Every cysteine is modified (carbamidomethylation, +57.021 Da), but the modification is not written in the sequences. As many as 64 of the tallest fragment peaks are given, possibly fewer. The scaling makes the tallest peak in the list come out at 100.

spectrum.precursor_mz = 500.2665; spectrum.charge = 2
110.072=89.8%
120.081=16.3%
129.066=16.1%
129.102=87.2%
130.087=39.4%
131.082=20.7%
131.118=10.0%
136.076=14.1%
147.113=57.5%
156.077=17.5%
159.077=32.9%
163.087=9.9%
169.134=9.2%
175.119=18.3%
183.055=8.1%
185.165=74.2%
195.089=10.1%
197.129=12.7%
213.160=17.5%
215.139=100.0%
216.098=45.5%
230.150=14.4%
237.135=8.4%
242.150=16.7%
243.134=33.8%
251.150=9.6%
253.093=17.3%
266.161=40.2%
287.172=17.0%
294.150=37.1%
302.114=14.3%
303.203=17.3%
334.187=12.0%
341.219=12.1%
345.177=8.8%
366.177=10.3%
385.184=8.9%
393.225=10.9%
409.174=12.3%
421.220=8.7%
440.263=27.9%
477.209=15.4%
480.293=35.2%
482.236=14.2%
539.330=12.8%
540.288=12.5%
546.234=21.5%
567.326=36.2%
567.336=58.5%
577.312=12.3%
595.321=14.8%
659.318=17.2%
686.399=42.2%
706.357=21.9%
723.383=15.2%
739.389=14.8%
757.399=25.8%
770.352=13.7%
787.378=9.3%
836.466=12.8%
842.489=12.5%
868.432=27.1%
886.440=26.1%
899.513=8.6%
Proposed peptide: VLQLHDM[Oxidation]K
Confidence: almost certain, 99%
Could also be: none found
Chemical formula: C43H74N12O13S
Monoisotopic mass: 998.5219 Da
Mass error: -3.5 ppm
Share of listed intensity explained: 39%
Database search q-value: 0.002
Precursor neutral mass: 998.518 Da
Specificity: one end was not made by the enzyme
Marked peaks: 110.072 Imm-H | 129.102 y1-H2O | 130.087 y1-NH3 | 147.113 y1 | 185.165 a2 | 213.160 b2 | 230.150 y2-CH4SO | 294.150 y2 | 341.219 b3 | 345.177 y3-CH4SO | 366.177 internal LHD | 385.184 y6-H2O 2+ | 409.174 y3 | 482.236 y4-CH4SO | 546.234 y4 | 595.321 y5-CH4SO | 659.318 y5 | 723.383 y6-CH4SO | 770.352 y6-NH3 | 787.378 y6 | 836.466 y7-CH4SO

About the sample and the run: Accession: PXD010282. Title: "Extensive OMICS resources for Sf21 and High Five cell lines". The study's record names Spodoptera frugiperda and Trichoplusia ni. Conditions of this sample: strain: Sf21; material: cells; extract: tryptic peptides, high pH reversed-phase prefractionated; method: MaxQuant Andromeda peak list, HCD FTMS. Proteins were digested with trypsin. Fragment m/z values are singly charged equivalents where a charge could be assigned, and as recorded otherwise.